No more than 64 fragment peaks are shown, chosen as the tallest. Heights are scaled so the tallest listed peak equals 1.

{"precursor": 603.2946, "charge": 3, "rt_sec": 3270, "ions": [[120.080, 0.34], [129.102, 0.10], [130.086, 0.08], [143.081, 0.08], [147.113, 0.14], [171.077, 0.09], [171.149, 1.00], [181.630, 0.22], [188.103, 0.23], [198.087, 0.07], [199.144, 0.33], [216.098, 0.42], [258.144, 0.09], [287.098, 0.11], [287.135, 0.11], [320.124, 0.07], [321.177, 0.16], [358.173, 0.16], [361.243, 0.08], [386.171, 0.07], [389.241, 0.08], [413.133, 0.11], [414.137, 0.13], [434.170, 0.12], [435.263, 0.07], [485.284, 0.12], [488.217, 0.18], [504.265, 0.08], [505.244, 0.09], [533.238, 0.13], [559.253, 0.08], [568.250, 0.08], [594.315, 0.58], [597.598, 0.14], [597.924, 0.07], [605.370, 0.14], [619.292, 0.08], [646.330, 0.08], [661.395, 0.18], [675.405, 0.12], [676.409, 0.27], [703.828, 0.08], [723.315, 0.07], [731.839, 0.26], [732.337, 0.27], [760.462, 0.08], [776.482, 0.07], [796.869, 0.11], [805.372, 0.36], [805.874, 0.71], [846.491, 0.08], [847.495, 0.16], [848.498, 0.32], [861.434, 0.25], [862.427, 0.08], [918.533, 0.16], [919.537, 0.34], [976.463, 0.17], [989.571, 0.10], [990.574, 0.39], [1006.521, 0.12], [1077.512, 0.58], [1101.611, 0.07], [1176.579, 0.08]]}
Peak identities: 171.149 a(2), 1077.512 y(10), 805.372 y(15)++, 120.080 imm. F, 199.144 b(2), 732.337 y(14)++ isotope, 731.839 y(14)++, 861.434 y(8), 976.463 y(9), 147.113 y(1), 434.170 FGDN internal, 287.098 GDN internal, 796.869 y(15)-NH3++, 129.102 y(1)-H2O, 258.144 y(2)-H2O, 619.292 y(5), 130.086 y(1)-NH3, 1176.579 y(11), 389.241 y(3), 504.265 y(4), 386.171 GDNV internal, 320.124 FGD internal
Peptide candidates:
1) VVFGDNVTDGGKDDLEK [near certain, 99%]
PTMs: none
Formula: C77H122N20O30
Theoretical neutral mass: 1806.8636 Da
Share of listed intensity explained: 40%
Cleavages seen: 10 of 16
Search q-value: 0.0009
Observed mass: 1806.862 Da
Residues whose order the peaks leave open: G4-N6, G10-K12, L15-E16
Probably mixed in: NTAASVGEITLK (2+), giving 216.098 b(2), 287.135 b(3), 358.173 b(4), 361.243 y(3), 846.491 y(8)

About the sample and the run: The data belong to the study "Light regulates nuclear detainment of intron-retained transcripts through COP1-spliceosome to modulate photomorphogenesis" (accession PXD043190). This sample is of Arabidopsis thaliana origin. Experimental condition: genotype: DCS1 overexpression (YFP tag); treatment: immunoprecipitation bait DCS1 (YFP tag). The digesting enzyme was trypsin. Instrument = Orbitrap Fusion; fragmentation = HCD.